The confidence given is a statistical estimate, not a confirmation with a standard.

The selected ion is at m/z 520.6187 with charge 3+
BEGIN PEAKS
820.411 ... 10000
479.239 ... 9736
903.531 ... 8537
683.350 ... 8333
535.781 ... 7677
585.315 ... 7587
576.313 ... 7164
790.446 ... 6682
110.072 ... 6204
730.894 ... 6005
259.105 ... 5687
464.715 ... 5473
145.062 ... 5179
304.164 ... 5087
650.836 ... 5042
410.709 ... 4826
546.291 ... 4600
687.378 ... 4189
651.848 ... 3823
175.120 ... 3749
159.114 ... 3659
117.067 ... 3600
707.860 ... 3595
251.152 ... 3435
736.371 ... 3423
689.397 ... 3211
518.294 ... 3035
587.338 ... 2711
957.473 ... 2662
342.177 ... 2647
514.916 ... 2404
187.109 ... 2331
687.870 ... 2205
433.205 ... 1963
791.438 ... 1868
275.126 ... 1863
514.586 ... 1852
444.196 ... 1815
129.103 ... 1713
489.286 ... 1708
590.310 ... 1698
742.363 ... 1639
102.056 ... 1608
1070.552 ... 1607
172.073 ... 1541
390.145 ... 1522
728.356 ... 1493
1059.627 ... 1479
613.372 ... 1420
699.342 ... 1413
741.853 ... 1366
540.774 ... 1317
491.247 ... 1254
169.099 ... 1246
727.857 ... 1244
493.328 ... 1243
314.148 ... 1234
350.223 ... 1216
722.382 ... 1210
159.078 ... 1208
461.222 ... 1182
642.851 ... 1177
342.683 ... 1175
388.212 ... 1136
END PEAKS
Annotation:
E immonium	102.056
y1-H2O	129.103
a2	159.114
b2-H2O	169.099
b2	187.109
y4	489.286
y5	576.313
y11^2	587.338
y12-H2O^2	642.851
y13^2	687.378
y6	689.397
y14-NH3^2	722.382
y14^2	730.894
y7	790.446
y8	903.531
y10	1059.627
Rank 1: VSAENGVLTISGERK
Confidence: near certain
Other possibilities: none found
Chemical formula: C65H114N20O24; Calculated monoisotopic mass: 1558.8315 Da; Error: +1.8 ppm; Explained intensity: 26%; Cleavages seen: 9 of 14; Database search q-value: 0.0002; Neutral mass: 1558.834 Da; Order taken from the database: A3-E4, G6-V7, G12-K15

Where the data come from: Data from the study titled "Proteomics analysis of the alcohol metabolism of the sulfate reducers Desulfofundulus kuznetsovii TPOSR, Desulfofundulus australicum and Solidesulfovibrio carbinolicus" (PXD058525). Sample conditions: material: cells; genotype: wild type; treatment: electron donor: ethanol; dose: 20 mM; medium: sulfate basal medium with cobalt and vitamin B12; time: mid-exponential phase. The proteins underwent trypsin digestion. Acquisition details: instrument Orbitrap Exploris 480, fragmentation HCD.